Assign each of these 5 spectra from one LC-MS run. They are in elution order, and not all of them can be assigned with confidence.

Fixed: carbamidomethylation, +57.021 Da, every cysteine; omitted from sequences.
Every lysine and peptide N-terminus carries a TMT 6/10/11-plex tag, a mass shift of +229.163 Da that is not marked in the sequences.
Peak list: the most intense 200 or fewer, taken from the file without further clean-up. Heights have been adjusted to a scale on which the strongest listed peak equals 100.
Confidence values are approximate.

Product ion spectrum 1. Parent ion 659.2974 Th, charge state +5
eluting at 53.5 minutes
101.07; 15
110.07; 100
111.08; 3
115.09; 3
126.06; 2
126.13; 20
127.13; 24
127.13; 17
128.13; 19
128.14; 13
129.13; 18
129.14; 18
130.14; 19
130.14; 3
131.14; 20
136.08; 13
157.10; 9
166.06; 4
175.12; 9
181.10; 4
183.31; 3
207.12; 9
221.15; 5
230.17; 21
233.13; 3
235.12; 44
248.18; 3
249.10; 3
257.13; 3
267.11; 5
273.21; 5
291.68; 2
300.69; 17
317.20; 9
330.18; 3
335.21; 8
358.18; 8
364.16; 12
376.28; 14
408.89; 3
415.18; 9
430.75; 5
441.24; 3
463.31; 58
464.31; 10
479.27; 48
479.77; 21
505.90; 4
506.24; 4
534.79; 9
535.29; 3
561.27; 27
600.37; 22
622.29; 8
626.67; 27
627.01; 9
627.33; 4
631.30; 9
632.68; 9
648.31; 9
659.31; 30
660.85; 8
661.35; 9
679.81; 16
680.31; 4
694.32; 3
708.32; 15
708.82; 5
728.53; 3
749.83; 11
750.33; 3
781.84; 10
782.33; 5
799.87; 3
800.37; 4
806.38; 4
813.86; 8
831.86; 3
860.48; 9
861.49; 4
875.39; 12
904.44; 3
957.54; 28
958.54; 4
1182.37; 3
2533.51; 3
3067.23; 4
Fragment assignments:
101.07,immonium Q
110.07,immonium H
111.08,immonium H iso1
126.13,reporter
127.13,reporter
127.13,reporter
128.13,reporter
128.14,reporter
129.13,reporter
129.14,reporter
130.14,reporter
130.14,reporter
131.14,reporter
136.08,immonium Y
207.12,internal PH-CO
230.17,cleaved tag
235.12,internal PH
249.10,internal HE-H2O
267.11,internal HE
291.68,y3-H2O++
300.69,y3++
317.20,a1+
358.18,internal PPY
364.16,internal PHE
376.28,y1+
430.75,y5++
463.31,y2+
464.31,y2+ iso1
479.27,y6++
479.77,y6++ iso1
534.79,y7-H2O++
535.29,y7-H2O++ iso1
561.27,b3+
600.37,y3+
622.29,b10-H3PO4++
648.31,b4+
679.81,b11-H3PO4++
680.31,b11-H3PO4++ iso1
708.32,b12-H3PO4++
708.82,b12-H3PO4++ iso1
781.84,b13-H3PO4++
782.33,b13-H3PO4++ iso1
806.38,b6+
860.48,y5+
861.49,y5+ iso1
875.39,b7-H3PO4+
957.54,y6+
958.54,y6+ iso1
Putative IDs: {"DTDSTGS[+79.9663]PDRDGM[+15.9949]QPSPHEPPYHSK": "very strong"}
Precursor error: -1.2 ppm
Matched intensity: 76%
Bond coverage: 8 of 24

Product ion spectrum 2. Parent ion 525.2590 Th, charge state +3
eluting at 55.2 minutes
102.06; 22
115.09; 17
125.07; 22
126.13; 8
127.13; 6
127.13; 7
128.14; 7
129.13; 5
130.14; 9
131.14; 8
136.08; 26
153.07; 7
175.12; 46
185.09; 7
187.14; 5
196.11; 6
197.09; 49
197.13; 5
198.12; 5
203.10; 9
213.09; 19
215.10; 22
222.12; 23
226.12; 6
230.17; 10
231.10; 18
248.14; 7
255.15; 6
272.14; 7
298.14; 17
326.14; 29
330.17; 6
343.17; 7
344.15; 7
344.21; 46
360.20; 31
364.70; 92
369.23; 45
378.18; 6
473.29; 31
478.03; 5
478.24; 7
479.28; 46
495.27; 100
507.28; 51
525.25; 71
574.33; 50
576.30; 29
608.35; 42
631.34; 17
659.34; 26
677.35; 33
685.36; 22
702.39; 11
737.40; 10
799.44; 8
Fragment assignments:
126.13,reporter
127.13,reporter
127.13,reporter
128.14,reporter
129.13,reporter
130.14,reporter
131.14,reporter
136.08,immonium Y
175.12,y1+
230.17,cleaved tag
272.14,y2-NH3+
343.17,y3-NH3+
344.21,b2+
360.20,y3+
473.29,y4+
479.28,a3+
507.28,b3+
574.33,y5+
576.30,b4-H2O+
677.35,b5-H3PO4+
685.36,y6-NH3+
702.39,y6+
799.44,y7+
Putative IDs: {"GGYST[+79.9663]PQTLANR": "weak", "GGYS[+79.9663]TPQTLANR": "weak"}

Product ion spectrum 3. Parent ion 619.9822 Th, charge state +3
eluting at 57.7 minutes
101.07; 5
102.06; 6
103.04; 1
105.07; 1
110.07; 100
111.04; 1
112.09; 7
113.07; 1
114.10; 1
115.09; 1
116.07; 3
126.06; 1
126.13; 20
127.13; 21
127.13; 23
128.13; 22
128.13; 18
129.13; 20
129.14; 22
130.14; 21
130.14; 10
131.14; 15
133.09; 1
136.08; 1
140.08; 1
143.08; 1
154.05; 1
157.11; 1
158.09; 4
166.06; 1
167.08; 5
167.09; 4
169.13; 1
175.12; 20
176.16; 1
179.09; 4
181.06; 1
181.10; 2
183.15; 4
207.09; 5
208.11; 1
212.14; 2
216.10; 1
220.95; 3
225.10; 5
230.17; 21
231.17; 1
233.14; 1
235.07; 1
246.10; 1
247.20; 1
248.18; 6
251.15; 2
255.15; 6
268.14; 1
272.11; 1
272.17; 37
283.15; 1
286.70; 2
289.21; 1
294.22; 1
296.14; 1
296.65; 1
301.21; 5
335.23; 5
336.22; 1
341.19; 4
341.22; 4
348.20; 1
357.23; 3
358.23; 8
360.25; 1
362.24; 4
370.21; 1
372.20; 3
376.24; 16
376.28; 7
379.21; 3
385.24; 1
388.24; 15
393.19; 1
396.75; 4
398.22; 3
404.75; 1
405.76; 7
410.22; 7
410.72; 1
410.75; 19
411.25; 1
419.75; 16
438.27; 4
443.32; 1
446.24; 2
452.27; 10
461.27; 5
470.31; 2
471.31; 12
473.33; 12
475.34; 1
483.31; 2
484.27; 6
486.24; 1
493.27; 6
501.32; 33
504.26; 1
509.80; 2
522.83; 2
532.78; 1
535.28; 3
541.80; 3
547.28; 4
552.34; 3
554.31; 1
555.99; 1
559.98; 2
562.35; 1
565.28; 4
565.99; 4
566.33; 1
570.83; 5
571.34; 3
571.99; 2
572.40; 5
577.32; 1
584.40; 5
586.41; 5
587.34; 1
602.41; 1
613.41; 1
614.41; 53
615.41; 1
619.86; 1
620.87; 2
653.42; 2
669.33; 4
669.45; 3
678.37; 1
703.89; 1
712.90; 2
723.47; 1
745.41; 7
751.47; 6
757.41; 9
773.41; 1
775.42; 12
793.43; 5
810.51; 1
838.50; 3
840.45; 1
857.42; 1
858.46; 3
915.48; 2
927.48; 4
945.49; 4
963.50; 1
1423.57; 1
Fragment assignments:
110.07,immonium H
112.09,immonium R-NH3
126.13,reporter
127.13,reporter
127.13,reporter
128.13,reporter
128.13,reporter
129.13,reporter
129.14,reporter
130.14,reporter
130.14,reporter
131.14,reporter
157.11,y1-H2O+
158.09,y1-NH3+
175.12,y1+
207.09,internal HS-H2O
225.10,internal HS
230.17,cleaved tag
231.17,cleaved tag iso1
235.07,internal SM[+15.9949]
251.15,internal LH
255.15,y2-NH3+
272.17,y2+
283.15,y5-H3PO4++
301.21,b1+
341.19,y3-H3PO4+
348.20,internal PLH
360.25,a2+
376.24,b5++
388.24,b2+
410.75,b6-H2O++
411.25,b6-H2O++ iso1
419.75,b6++
473.33,a3+
483.31,b3-H2O+
484.27,b7-H2O++
493.27,b7++
501.32,b3+
541.80,b8++
565.28,y5-H3PO4+
586.41,a4+
614.41,b4+
615.41,b4+ iso1
678.37,y6-H3PO4+
723.47,a5+
751.47,b5+
775.42,y7-H3PO4+
793.43,b13-H3PO4++
810.51,a6+
838.50,b6+
Putative IDs: {"ASLLHSM[+15.9949]PLHSS[+79.9663]PR": "strong"}
Precursor error: +4.1 ppm
Matched intensity: 69%
Bond coverage: 10 of 13

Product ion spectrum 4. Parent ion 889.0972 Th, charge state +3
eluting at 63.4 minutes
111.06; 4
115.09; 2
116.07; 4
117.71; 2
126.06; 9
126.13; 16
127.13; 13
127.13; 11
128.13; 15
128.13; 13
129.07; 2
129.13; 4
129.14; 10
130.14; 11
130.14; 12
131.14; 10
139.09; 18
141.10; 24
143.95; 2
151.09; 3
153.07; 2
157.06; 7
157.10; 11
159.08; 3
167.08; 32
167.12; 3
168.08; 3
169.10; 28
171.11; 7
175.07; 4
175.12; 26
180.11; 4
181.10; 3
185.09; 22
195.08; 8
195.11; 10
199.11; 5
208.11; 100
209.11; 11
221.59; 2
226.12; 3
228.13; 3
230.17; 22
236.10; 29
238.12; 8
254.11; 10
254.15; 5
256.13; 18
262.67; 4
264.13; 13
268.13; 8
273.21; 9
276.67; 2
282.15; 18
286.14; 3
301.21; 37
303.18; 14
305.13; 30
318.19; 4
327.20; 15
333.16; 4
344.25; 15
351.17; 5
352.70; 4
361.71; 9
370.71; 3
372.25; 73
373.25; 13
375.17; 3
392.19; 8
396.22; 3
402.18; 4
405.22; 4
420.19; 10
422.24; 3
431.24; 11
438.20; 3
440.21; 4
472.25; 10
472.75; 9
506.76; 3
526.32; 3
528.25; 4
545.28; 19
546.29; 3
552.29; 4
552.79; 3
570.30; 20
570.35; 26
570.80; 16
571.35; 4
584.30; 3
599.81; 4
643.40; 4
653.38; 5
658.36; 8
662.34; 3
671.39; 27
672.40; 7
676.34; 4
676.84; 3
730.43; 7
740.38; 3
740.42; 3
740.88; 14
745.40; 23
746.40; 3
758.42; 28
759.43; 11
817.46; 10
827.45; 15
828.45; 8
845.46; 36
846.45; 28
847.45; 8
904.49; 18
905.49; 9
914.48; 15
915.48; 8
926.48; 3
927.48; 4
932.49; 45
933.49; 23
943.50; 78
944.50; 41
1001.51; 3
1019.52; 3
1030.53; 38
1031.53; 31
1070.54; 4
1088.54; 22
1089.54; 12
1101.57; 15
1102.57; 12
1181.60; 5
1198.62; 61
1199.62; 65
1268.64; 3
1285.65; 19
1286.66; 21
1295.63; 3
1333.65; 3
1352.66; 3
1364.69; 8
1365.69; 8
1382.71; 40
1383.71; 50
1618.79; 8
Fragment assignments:
126.13,reporter
127.13,reporter
127.13,reporter
128.13,reporter
128.13,reporter
129.07,internal GA
129.13,reporter
129.14,reporter
130.14,reporter
130.14,reporter
131.14,reporter
141.10,internal AP-CO
157.06,internal SS-H2O
157.10,internal PS-CO
159.08,internal AS
167.08,internal PS-H2O
167.12,internal PP-CO
168.08,internal PS-H2O iso1
169.10,internal AP
171.11,internal PT-CO
175.07,internal SS
175.12,y1+
181.10,internal PT-H2O
185.09,internal PS
195.11,internal PP
199.11,internal PT
228.13,internal LN
230.17,cleaved tag
238.12,internal SPA-H2O
256.13,internal SPA
264.13,internal PPS-H2O
268.13,internal SPT-H2O
273.21,a1+
282.15,internal PPS
286.14,internal SPT
301.21,b1+
303.18,y3+
344.25,a2+
372.25,b2+
373.25,b2+ iso1
431.24,y4+
440.21,internal PSPAS
472.25,y9++
472.75,y9++ iso1
506.76,y10-H2O++
528.25,y5-NH3+
545.28,y5+
546.29,y5+ iso1
570.35,b4+
571.35,b4+ iso1
599.81,y12++
643.40,a5+
653.38,b5-H2O+
658.36,y6+
671.39,b5+
672.40,b5+ iso1
730.43,a6+
740.38,y15++
740.42,b6-H2O+
745.40,y7+
746.40,y7+ iso1
758.42,b6+
759.43,b6+ iso1
817.46,a7+
827.45,b7-H2O+
845.46,b7+
904.49,a8+
905.49,a8+ iso1
914.48,b8-H2O+
915.48,b8-H2O+ iso1
926.48,y9-NH3+
927.48,y9-NH3+ iso1
932.49,b8+
933.49,b8+ iso1
943.50,y9+
944.50,y9+ iso1
1001.51,b9-H2O+
1019.52,b9+
1030.53,y10+
1031.53,y10+ iso1
1088.54,b10-H3PO4+
1089.54,b10-H3PO4+ iso1
1101.57,y11+
1102.57,y11+ iso1
1198.62,y12+
1199.62,y12+ iso1
1285.65,y13+
1286.66,y13+ iso1
1364.69,y14-H2O+
1365.69,y14-H2O+ iso1
1382.71,y14+
1383.71,y14+ iso1
Putative IDs: {"AAPTTSSSSS[+79.9663]PPSPASPTSLNQGAR": "very strong"}
Precursor error: +3.8 ppm
Matched intensity: 76%
Bond coverage: 21 of 24

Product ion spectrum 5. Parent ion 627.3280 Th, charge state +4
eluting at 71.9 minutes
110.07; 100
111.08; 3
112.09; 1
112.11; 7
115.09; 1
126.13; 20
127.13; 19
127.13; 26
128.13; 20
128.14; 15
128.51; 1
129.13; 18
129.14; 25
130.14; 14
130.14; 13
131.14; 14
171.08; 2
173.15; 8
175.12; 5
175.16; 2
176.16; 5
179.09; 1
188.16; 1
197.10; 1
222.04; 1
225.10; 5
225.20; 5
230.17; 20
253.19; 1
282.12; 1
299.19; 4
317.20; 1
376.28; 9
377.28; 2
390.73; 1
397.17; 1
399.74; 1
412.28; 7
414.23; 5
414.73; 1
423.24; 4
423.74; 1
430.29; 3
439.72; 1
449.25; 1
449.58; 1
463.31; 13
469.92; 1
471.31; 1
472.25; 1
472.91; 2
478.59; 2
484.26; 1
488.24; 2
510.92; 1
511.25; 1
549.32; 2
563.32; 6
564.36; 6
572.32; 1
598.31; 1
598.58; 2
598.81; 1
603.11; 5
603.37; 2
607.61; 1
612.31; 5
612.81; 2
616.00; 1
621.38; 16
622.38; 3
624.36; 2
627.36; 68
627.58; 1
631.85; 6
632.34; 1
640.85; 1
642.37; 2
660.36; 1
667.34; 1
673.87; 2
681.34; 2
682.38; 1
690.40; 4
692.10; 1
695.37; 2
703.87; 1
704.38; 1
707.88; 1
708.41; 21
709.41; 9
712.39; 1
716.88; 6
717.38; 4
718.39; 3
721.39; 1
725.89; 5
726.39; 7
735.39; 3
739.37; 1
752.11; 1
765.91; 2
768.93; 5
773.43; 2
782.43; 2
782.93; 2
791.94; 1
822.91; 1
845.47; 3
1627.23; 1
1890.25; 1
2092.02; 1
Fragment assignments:
110.07,immonium H
111.08,immonium H iso1
112.09,immonium R-NH3
126.13,reporter
127.13,reporter
127.13,reporter
128.13,reporter
128.14,reporter
129.13,reporter
129.14,reporter
130.14,reporter
130.14,reporter
131.14,reporter
197.10,internal HS-CO
225.10,internal HS
230.17,cleaved tag
282.12,internal HSG
317.20,b1+
376.28,y1+
377.28,y1+ iso1
390.73,b5-H2O++
399.74,b5++
412.28,b2-H2O+
414.23,y6-H2O++
414.73,y6-H2O++ iso1
423.24,y6++
423.74,y6++ iso1
430.29,b2+
463.31,y2+
563.32,b8-H3PO4++
564.36,y3+
603.37,y4-H2O+
612.31,b8++
612.81,b8++ iso1
621.38,y4+
622.38,y4+ iso1
624.36,b4-H2O+
631.85,b9-H3PO4++
642.37,b4+
682.38,b10-H3PO4++
690.40,y5-H2O+
708.41,y5+
709.41,y5+ iso1
725.89,b11-H3PO4++
726.39,b11-H3PO4++ iso1
782.43,b12-H3PO4++
782.93,b12-H3PO4++ iso1
822.91,b12-NH3++
845.47,y6+
Putative IDs: {"SLPDRT[+79.9663]PFHTSLHSGTSK": "strong"}
Precursor error: +1.8 ppm
Matched intensity: 70%
Bond coverage: 11 of 17

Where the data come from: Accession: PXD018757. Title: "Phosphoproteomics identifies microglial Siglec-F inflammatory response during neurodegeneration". Sample from Mus musculus. Conditions of this sample: method: TMT labelled, phosphopeptide enrichment, LC-MS/MS. Proteins were proteolysed with trypsin. Peptides were fragmented with HCD.